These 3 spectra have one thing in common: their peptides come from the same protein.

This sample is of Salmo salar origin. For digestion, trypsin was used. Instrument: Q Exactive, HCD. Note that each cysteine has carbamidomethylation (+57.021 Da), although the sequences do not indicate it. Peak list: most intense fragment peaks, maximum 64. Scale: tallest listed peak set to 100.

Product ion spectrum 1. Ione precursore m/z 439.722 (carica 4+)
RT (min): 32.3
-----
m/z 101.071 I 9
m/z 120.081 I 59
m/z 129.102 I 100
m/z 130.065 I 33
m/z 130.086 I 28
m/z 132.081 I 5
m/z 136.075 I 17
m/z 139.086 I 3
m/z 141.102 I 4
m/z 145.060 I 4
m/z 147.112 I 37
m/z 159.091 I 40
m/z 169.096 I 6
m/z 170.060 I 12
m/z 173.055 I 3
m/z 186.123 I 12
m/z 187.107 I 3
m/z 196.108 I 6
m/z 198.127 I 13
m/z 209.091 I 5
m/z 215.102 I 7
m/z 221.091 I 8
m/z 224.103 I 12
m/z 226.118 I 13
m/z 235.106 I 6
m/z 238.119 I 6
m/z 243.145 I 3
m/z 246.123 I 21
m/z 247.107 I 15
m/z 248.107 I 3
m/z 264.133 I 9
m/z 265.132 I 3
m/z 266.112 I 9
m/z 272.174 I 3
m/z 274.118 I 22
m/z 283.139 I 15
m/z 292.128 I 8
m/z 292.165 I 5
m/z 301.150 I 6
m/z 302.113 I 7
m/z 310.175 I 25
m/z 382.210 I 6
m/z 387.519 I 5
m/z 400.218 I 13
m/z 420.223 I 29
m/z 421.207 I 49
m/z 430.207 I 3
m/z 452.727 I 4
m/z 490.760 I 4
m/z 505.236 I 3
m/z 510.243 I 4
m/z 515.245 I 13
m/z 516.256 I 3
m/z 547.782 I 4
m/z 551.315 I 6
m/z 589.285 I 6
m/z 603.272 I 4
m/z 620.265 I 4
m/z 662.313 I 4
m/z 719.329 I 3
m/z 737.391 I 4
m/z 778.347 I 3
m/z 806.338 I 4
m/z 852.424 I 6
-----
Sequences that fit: {"DGKVDFNKDWIQYK": "99%"}
Assignments: 101.071 imm(Q); 120.081 imm(F); 129.102 y1-H2O; 130.086 y1-NH3; 136.075 imm(Y); 145.060 a2; 147.112 y1; 159.091 imm(W); 173.055 b2; 186.123 internal-GK; 187.107 internal-VD-CO; 215.102 internal-VD; 243.145 internal-NK; 264.133 internal-QY-CO; 274.118 internal-DW-CO; 283.139 b3-H2O; 292.128 internal-QY; 292.165 y2-H2O; 301.150 b3; 302.113 internal-DW; 310.175 y2; 382.210 b4-H2O; 400.218 b4; 420.223 y3-H2O; 421.207 y3-NH3; 430.207 internal-KDW; 452.727 b8 2+; 490.760 y7 2+; 505.236 internal-DFNK; 510.243 b9 2+; 515.245 b5; 547.782 y8 2+; 551.315 y4; 603.272 b10 2+; 662.313 b6; 737.391 y5; 852.424 y6

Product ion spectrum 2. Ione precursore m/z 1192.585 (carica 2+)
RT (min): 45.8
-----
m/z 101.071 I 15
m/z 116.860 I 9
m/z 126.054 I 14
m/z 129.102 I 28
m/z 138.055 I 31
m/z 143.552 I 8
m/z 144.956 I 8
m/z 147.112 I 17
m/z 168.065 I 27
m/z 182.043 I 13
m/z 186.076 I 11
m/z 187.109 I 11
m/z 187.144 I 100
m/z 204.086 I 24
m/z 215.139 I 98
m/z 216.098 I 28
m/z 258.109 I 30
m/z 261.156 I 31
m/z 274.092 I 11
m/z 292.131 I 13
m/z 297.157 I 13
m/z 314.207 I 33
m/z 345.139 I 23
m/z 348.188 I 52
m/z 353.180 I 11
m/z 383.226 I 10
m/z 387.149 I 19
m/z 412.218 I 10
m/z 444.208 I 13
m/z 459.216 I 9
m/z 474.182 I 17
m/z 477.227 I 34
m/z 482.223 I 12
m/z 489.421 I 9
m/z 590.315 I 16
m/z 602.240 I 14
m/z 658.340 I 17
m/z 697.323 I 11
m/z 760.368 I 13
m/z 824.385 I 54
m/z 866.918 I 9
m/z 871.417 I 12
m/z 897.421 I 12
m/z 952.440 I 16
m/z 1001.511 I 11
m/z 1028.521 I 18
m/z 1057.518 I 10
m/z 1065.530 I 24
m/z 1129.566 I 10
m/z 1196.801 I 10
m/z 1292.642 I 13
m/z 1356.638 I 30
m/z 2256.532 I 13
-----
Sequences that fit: {"TIVSQEEQIYQLQSM[Oxidation]LESNK": "99%"}
Assignments: 101.071 imm(Q); 129.102 y1-H2O; 147.112 y1; 187.109 internal-VS; 187.144 a2; 215.139 b2; 216.098 internal-SQ; 258.109 internal-QE; 261.156 y2; 292.131 internal-YQ; 314.207 b3; 345.139 internal-SQE; 348.188 y3; 383.226 b4-H2O; 387.149 internal-QEE; 444.208 internal-VSQE; 459.216 y4-H2O; 474.182 internal-SQEE; 477.227 y4; 590.315 y5; 658.340 b6; 824.385 y7; 897.421 b8-H2O; 952.440 y8; 1028.521 b9; 1065.530 y9; 1292.642 y11-CH4SO; 1356.638 y11

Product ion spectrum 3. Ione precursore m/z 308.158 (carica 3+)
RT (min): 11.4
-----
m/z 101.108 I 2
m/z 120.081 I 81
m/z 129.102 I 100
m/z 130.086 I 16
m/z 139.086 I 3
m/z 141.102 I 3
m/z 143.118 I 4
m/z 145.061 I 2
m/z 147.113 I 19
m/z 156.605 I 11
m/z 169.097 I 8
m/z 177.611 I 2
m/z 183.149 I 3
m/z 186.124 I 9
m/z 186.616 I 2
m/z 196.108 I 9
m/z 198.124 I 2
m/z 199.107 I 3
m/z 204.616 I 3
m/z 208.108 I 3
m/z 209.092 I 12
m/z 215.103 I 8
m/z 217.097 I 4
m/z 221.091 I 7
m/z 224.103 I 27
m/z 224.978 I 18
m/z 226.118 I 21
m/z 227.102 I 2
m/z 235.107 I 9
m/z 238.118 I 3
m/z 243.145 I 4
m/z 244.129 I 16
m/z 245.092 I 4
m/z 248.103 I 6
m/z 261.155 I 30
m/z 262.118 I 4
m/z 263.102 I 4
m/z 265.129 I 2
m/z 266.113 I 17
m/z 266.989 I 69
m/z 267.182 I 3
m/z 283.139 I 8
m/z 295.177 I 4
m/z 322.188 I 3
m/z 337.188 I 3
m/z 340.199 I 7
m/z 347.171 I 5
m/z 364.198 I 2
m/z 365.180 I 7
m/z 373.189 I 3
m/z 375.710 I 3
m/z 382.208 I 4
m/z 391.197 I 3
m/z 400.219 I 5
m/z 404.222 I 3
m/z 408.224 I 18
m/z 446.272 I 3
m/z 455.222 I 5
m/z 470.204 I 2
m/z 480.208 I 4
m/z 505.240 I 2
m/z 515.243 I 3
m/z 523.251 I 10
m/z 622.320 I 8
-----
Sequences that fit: {"DGKVDFNK": "99%"}
Assignments: 101.108 imm(K); 120.081 imm(F); 129.102 y1-H2O; 130.086 y1-NH3; 145.061 a2; 147.113 y1; 204.616 y3 2+; 243.145 y2-H2O; 244.129 y2-NH3; 261.155 y2; 283.139 b3-H2O; 375.710 y6 2+; 382.208 b4-H2O; 391.197 y3-NH3; 400.219 b4; 404.222 y7 2+; 408.224 y3; 505.240 y4-H2O; 515.243 b5; 523.251 y4; 622.320 y5

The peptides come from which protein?
Fibrinogen gamma chain (fgg, A0A1S3RF10).

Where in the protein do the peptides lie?
TIVSQEEQIYQLQSMLESNK (118-137), DGKVDFNK (218-225), DGKVDFNKDWIQYK (218-231).

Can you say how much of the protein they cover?
34 of the 429 residues, or 8%.